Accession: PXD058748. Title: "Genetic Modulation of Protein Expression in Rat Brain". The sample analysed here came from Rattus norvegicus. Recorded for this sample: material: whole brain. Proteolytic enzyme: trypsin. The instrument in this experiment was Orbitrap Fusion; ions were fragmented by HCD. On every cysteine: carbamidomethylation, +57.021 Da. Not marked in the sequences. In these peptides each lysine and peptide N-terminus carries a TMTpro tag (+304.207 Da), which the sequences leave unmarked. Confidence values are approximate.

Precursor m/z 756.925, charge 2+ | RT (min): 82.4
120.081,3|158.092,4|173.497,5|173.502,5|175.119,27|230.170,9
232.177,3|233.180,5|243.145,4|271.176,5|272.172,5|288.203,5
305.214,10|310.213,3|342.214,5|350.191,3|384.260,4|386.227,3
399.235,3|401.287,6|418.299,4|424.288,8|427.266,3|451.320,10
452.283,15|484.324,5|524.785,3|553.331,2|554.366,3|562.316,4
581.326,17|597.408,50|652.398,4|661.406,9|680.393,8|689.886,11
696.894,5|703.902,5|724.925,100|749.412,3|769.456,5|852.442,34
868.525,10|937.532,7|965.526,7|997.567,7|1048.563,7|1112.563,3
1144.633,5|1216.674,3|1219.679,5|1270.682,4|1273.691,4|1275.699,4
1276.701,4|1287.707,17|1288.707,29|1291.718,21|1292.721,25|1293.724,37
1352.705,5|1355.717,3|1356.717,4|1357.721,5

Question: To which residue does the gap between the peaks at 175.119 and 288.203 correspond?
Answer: For a gap of 113.084, the match is leucine or isoleucine (L/I), with residue mass 113.084.

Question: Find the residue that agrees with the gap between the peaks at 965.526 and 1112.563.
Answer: With a residue mass of 147.035, methionine (M) with oxidation matches the gap of 147.037.

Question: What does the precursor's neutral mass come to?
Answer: Using (m/z − 1.00728) × 2, the mass is 1511.835 Da.

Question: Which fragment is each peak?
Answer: 175.12 (y1+), 288.20 (y2+), 401.29 (y3+), 661.41 (y5+), 452.28 (b1+), 581.33 (b2+), 680.39 (b3+), 852.44 (b5+), 965.53 (b6+), 1112.56 (b7+), 158.09 (y1-NH3+), 271.18 (y2-NH3+), 384.26 (y3-NH3+), 484.32 (y4-CH4SO+), 597.41 (y5-CH4SO+), 769.46 (y7-CH4SO+), 868.53 (y8-CH4SO+), 997.57 (y9-CH4SO+), 1048.56 (b7-CH4SO+), 424.29 (a1+), 553.33 (a2+), 652.40 (a3+), 937.53 (a6+), 724.93 (prec-CH4SO++), 120.08 (imm(F)), 305.21 (tag ion)

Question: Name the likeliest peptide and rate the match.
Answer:
* FEVGDIM[+15.9949]LIR | 99%

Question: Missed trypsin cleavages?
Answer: No missed sites.

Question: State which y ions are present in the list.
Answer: y1, y2, y3 and y5.

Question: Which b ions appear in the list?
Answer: b1, b2, b3, b5, b6 and b7.

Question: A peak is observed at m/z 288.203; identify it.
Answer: Assignment for m/z 288.203: y2+, i.e. the last 2 residues (IR), charge 1+.